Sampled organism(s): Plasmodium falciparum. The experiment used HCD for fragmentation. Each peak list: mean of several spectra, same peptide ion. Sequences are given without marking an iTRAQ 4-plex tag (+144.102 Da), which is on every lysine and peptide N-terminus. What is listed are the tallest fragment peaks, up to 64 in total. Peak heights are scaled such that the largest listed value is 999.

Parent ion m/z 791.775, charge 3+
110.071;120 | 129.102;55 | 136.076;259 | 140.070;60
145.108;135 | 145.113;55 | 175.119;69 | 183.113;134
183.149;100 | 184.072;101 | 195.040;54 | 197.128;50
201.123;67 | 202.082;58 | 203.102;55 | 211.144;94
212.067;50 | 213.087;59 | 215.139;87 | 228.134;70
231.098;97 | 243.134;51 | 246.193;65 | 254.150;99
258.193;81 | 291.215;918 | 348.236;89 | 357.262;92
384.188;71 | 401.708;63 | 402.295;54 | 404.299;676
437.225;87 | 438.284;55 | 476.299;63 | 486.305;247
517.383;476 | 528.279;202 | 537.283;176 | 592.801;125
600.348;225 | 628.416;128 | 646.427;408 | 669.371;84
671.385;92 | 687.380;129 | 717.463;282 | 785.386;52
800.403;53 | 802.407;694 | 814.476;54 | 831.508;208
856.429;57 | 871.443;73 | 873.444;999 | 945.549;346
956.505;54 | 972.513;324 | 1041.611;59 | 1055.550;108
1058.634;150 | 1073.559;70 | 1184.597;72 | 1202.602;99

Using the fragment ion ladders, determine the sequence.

The precursor's neutral mass is 2372.303 Da, given m/z 791.775 and charge 3+.

y ladder as read from the C-terminus, with water plus a proton (19.018) as the base:
y1 291.215: +272.197 = K(+144.10)
y2 404.299: +113.084 = L/I
y3 517.383: +113.084 = L/I
y4 646.427: +129.044 = E
y5 717.463: +71.036 = A
y6 831.508: +114.045 = N
y7 945.549: +114.041 = N
y8 1058.634: +113.085 = L/I
Delta (MH+ - last y): 1314.68 = residues not identified by this step

b fragments, read from the N-terminus, starting with one proton (1.007):
b1 258.193: +257.186 = L/I with the terminal +144.10
b2 357.262: +99.069 = V
b3 486.305: +129.043 = E
b4 600.348: +114.043 = N
b5 687.380: +87.032 = S
b6 802.407: +115.027 = D
b7 873.444: +71.037 = A
b8 972.513: +99.069 = V
b9 1073.559: +101.046 = T
b10 1202.602: +129.043 = E

Given the precursor mass, the b ion at 1202.602 and the y ion at 1058.634 break bonds that are 113.08 apart: L/I

The match is IVENSDAVTEILNNAELLK (calculated mass 2372.304 Da). The masses do not tell L from I, so that choice is not read from the ladders.

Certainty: almost certain, 99%
Assignments:
145.108: tag ion
183.113: VT-H2O internal
184.072: NS-H2O internal
201.123: VT internal
202.082: NS internal
203.102: TE-CO internal
213.087: TE-H2O internal
215.139: EI-CO internal
228.134: LN internal
231.098: TE internal
243.134: EI internal
258.193: b1
291.215: y1
357.262: b2
404.299: y2
486.305: b3
517.383: y3
600.348: b4
628.416: y4-H2O
646.427: y4
669.371: b5-H2O
687.380: b5
717.463: y5
785.386: b6-NH3
802.407: b6
814.476: y6-NH3
831.508: y6
873.444: b7
945.549: y7
972.513: b8
1041.611: y8-NH3
1055.550: b9-H2O
1058.634: y8
1073.559: b9
1184.597: b10-H2O
1202.602: b10